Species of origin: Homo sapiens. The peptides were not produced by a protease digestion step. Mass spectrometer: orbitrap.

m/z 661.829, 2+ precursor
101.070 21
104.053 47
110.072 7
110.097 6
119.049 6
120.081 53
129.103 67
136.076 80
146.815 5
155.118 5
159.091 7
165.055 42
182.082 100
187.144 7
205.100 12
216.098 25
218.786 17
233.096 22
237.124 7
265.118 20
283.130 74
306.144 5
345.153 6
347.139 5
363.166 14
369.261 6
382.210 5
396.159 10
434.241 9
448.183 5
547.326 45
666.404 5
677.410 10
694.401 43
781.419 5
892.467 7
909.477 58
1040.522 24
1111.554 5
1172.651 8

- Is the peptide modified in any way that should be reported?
  None to report.

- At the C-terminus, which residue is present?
  Tyrosine [Y].

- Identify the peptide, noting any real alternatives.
  1) KYAALFSQMTY (firm, 99%)

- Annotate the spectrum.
  immonium Q (101.070), immonium M (104.053), immonium F (120.081), immonium Y (136.076), y1 (182.082), internal MT-28 (205.100), internal SQ (216.098), internal MT (233.096), y2-18 (265.118), y2 (283.130), internal YAA (306.144), internal SQM (347.139), internal FSQ (363.166), b7-18^2 (382.210), y3-18 (396.159), b4 (434.241), b5 (547.326), b6 (694.401), b7 (781.419), b8-17 (892.467), b8 (909.477), b9 (1040.522)

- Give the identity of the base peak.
  What appears at m/z 182.082 is y1, namely the last residue (Y), charge 1+.

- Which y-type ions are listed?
  y1 and y2.